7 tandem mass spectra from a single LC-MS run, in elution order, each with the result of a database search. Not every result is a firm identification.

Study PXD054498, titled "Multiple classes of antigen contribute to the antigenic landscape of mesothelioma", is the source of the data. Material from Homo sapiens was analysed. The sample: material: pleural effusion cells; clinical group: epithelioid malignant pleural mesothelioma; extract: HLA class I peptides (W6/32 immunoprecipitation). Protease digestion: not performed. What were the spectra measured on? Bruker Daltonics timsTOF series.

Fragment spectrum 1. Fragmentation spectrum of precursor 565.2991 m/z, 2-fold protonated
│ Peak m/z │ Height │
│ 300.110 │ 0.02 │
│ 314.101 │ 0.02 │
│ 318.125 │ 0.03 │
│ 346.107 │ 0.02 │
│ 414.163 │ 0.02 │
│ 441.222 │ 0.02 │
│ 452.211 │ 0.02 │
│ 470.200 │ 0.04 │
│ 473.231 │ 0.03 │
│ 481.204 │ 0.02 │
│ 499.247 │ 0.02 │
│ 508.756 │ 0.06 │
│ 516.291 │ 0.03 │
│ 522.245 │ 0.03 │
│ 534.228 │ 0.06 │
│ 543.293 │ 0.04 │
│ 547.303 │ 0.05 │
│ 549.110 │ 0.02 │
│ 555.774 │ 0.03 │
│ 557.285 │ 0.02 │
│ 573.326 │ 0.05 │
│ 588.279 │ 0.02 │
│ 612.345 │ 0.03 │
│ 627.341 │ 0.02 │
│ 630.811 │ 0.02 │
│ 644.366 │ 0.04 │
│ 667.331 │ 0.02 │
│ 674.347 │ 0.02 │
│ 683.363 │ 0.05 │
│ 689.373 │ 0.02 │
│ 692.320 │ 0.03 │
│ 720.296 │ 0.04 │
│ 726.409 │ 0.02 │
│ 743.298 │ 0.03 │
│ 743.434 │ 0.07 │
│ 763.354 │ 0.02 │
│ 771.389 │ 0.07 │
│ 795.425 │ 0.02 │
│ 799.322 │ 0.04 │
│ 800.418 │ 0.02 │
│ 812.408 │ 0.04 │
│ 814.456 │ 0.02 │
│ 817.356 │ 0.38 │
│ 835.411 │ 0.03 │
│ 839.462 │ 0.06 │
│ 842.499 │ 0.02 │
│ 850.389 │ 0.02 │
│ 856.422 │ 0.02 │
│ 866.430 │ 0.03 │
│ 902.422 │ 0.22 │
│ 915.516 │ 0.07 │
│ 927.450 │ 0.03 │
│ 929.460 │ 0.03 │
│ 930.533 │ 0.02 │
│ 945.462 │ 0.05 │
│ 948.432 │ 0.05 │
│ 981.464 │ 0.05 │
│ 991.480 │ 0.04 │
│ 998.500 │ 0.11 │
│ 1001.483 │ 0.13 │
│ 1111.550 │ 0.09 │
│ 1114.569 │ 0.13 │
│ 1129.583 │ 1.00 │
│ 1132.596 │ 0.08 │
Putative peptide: no reliable match

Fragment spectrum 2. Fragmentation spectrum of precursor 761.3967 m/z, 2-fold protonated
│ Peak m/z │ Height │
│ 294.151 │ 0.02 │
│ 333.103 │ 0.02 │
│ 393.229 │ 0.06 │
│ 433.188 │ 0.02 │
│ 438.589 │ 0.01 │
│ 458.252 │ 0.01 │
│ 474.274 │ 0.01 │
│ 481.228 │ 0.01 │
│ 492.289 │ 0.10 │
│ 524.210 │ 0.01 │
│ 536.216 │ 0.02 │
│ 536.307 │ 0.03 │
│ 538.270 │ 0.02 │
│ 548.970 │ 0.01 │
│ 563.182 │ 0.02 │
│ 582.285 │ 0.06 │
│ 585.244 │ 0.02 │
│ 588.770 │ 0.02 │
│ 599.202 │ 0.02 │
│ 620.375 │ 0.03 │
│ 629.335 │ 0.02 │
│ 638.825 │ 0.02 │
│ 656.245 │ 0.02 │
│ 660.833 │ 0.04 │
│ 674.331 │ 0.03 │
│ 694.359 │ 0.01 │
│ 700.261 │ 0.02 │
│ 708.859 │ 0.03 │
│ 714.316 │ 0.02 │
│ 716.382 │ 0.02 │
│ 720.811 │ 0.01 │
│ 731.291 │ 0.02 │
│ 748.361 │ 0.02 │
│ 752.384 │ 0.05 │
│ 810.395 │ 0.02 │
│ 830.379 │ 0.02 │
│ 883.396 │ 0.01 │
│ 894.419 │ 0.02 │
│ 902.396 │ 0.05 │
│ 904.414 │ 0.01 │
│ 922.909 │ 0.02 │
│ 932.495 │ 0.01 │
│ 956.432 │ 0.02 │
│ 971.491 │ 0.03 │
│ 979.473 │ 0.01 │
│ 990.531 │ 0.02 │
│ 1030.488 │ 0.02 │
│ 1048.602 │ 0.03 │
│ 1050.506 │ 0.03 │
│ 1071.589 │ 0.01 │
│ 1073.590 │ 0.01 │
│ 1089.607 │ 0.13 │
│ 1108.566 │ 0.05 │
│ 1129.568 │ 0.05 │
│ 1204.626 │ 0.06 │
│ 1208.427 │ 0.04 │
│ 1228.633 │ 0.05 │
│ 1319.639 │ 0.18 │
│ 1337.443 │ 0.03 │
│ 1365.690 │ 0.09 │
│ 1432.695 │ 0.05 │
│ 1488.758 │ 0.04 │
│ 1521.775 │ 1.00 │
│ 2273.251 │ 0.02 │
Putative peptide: not identified

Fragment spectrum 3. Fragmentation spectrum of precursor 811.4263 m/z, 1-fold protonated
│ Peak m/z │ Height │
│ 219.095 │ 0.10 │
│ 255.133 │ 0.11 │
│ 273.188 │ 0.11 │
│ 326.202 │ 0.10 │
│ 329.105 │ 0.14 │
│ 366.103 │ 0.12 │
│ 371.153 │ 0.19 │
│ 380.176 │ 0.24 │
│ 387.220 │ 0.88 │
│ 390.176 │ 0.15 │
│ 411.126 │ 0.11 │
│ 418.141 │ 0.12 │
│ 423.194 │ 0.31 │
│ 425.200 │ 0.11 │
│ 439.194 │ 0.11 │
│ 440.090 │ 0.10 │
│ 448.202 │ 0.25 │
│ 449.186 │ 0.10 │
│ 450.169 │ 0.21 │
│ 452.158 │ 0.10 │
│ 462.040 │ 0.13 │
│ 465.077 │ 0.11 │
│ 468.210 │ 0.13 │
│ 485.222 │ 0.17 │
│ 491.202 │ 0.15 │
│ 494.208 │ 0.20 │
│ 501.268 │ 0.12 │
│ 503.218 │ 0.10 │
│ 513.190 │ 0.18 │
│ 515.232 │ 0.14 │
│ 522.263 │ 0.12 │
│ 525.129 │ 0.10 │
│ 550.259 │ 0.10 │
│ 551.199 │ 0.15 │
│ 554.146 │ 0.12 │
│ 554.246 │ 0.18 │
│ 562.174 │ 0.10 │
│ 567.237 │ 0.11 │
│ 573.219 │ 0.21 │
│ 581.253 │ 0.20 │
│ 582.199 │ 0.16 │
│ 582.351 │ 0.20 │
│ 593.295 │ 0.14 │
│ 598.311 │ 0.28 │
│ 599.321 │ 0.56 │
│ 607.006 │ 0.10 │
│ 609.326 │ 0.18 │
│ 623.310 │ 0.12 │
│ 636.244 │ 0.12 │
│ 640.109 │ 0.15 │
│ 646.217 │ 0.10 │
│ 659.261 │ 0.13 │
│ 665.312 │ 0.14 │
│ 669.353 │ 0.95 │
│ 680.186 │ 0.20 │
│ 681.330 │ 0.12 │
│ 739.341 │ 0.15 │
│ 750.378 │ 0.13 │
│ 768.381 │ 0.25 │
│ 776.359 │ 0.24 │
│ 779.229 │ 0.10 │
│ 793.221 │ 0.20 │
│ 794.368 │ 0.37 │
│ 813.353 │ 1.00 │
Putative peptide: AAAPNPASL
Reliability: 95%
Assigned peaks: y4 at 387.22, b5 at 425.20, y5 at 501.27, b6 at 522.26, b7 at 593.30, y6 at 598.31, y7 at 669.35

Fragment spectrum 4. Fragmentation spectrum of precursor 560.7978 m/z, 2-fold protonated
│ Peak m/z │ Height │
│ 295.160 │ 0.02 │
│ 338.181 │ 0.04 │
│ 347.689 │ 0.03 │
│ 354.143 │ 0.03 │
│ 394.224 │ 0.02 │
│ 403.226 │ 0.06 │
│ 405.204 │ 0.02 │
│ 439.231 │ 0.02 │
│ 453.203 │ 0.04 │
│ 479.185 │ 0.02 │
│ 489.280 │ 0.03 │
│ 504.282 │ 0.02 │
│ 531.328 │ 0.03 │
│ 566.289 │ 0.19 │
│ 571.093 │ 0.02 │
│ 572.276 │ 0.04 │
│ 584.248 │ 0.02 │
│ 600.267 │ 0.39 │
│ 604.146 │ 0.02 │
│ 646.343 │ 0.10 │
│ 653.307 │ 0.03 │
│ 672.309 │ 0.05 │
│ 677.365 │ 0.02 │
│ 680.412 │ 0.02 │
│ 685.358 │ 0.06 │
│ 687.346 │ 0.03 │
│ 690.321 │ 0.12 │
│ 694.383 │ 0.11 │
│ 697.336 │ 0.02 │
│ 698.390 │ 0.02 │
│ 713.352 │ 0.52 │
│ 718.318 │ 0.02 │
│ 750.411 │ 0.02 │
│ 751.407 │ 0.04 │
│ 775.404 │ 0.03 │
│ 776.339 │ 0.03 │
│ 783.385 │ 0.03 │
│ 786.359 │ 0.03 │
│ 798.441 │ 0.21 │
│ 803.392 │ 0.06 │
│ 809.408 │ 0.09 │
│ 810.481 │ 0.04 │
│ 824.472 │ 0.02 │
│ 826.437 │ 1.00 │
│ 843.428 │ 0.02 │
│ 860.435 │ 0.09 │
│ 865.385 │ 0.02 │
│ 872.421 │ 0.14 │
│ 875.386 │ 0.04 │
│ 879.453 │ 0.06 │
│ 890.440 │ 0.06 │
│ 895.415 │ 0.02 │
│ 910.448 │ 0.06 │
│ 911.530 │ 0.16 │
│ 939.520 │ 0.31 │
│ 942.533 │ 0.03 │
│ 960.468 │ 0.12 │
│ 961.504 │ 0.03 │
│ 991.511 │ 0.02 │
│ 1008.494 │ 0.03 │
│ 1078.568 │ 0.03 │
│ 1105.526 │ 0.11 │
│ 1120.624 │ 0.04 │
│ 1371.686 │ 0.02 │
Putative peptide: RADQELLLY
Reliability: 75%
Runners-up: something unlisted, 25%
Assigned peaks: y2 at 295.16, b7-NH3(2+) at 405.20, a5 at 572.28, b5 at 600.27, a6 at 685.36, b6 at 713.35, a7 at 798.44, b7-NH3 at 809.41, b7 at 826.44, a8 at 911.53, b8 at 939.52

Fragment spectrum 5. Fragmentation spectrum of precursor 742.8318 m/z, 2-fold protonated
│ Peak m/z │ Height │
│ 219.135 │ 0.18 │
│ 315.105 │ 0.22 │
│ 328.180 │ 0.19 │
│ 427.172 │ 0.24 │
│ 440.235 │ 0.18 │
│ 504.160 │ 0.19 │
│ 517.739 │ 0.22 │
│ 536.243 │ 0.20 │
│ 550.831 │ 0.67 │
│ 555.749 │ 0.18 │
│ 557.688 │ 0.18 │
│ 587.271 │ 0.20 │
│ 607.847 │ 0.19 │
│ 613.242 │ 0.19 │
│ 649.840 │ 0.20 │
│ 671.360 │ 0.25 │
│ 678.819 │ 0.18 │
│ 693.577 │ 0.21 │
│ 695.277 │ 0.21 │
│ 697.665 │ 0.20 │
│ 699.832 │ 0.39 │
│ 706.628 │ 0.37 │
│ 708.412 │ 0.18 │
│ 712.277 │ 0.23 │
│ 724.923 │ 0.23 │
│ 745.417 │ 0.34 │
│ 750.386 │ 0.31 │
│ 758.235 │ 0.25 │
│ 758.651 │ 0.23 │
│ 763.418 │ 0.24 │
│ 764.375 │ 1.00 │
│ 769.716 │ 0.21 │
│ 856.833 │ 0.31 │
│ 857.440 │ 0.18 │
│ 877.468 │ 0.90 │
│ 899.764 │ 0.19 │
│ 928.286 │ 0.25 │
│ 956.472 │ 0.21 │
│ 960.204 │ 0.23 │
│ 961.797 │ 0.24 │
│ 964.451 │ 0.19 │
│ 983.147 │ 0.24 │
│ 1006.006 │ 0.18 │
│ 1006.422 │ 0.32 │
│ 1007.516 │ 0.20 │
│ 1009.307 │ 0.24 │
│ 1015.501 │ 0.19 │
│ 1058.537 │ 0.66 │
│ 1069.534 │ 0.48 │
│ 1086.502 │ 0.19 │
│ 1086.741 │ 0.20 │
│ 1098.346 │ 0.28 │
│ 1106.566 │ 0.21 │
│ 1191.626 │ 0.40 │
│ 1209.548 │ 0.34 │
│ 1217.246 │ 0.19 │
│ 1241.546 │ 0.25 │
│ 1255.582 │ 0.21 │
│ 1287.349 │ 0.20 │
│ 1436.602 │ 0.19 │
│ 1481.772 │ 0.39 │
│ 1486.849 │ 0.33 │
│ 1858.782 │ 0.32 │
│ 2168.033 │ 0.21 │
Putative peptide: unidentified

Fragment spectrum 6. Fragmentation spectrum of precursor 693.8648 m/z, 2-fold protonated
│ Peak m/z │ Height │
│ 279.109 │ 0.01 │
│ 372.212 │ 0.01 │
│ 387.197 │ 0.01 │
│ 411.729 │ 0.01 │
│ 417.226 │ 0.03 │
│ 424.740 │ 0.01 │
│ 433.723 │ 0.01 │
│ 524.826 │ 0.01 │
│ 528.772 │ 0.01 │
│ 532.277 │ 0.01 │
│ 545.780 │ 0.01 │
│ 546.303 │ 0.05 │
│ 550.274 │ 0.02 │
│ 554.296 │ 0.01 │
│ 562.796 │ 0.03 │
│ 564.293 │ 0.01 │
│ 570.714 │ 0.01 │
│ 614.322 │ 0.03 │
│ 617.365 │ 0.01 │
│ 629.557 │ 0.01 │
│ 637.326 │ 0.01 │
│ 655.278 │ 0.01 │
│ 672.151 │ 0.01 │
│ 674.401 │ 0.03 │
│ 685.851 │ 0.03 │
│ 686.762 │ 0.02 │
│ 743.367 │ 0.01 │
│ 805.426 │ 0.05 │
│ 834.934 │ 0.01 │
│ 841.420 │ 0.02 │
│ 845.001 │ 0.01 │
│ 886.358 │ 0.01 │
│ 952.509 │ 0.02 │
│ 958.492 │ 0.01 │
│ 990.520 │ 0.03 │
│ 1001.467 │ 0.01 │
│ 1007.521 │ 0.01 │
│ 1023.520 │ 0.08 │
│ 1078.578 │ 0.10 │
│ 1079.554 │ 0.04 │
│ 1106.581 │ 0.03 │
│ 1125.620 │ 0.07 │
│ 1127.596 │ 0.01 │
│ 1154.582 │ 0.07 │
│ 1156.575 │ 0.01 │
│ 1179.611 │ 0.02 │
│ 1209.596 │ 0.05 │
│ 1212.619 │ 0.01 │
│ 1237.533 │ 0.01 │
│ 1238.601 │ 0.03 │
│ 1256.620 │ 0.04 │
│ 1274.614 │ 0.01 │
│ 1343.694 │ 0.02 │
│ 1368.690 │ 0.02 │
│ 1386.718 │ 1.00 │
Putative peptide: RIFEKMFAMTL
Reliability: 95%
Assigned peaks: y4-H2O at 417.23, b4 at 546.30, y9-H2O(2+) at 550.27, y5-H2O at 564.29, b5 at 674.40, b6 at 805.43, y7 at 841.42, b7 at 952.51, b8 at 1023.52, b9 at 1154.58, y10-H2O at 1212.62, b10-NH3 at 1238.60, precursor at 1386.72

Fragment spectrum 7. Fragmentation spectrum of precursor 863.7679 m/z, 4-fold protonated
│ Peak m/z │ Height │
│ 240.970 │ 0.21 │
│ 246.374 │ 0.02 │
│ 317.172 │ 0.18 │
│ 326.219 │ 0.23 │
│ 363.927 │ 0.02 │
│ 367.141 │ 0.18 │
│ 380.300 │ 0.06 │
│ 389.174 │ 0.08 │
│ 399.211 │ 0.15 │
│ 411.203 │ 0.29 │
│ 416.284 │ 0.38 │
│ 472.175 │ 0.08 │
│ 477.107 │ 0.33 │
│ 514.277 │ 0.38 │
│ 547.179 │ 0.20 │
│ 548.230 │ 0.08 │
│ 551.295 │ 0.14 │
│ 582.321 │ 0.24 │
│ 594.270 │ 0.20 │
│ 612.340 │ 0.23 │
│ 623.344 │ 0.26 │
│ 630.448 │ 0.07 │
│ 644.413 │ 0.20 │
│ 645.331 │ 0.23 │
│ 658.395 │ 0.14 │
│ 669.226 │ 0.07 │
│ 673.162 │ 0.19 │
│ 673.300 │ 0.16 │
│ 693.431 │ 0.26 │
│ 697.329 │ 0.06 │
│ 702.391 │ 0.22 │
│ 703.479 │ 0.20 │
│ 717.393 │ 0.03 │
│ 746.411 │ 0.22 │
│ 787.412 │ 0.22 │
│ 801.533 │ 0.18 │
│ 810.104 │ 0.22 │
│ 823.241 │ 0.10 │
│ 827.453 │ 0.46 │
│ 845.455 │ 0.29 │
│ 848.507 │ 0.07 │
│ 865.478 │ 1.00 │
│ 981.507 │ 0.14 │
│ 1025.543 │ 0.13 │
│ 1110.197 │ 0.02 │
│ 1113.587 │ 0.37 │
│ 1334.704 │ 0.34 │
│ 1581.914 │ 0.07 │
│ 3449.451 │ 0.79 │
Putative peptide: no confident match